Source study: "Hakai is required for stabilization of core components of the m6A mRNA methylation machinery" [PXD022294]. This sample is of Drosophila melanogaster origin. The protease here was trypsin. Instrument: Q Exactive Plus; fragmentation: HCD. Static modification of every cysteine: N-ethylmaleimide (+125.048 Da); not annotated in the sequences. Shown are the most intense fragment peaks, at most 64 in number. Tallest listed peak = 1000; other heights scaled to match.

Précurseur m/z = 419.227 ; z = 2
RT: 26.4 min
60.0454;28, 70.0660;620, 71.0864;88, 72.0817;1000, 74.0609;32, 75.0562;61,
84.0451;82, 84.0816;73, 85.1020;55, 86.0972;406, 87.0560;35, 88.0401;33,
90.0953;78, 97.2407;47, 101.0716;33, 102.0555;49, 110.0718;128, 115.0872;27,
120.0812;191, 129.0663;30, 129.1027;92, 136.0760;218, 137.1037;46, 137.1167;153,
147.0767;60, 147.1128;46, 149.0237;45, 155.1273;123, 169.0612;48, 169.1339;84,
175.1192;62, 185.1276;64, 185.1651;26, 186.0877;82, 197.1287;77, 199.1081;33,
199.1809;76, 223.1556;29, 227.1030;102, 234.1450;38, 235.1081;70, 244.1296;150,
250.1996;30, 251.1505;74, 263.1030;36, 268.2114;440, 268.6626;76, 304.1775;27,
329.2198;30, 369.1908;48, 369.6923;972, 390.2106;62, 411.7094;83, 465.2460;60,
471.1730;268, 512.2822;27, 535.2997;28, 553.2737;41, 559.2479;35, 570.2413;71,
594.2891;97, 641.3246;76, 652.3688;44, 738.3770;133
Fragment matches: {"y1 +K(+8.01)": 155.1273, "y2 +L": 268.2114, "y4 +ED": 512.2822, "y5 +E": 641.3246, "y6 +P": 738.3770, "y6++": 369.6923, "b2 +VP": 197.1287, "b5 +EED": 570.2413, "y1-H2O": 137.1167, "y2-H2O": 250.1996, "a2": 169.1339, "int PE-CO": 199.1081, "int PE": 227.1030, "int PEED": 471.1730, "imm P": 70.0660, "imm V": 72.0817, "imm E-H2O": 84.0451, "imm L/I": 86.0972, "imm D": 88.0401, "imm E": 102.0555}
Sequences that fit:
- VPEEDLK(+8.01) (highly likely)
Modified residues: a heavy SILAC label on K7; Chemical formula: C30[13C]6H60N6[15N]2O14; Intensity explained: 63%; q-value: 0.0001; Protein: T-complex protein 1 subunit eta (CCT7, Q9VHL2); Species: Drosophila melanogaster; Measured neutral mass: 836.439 Da; Residues whose order the peaks leave open: E4-D5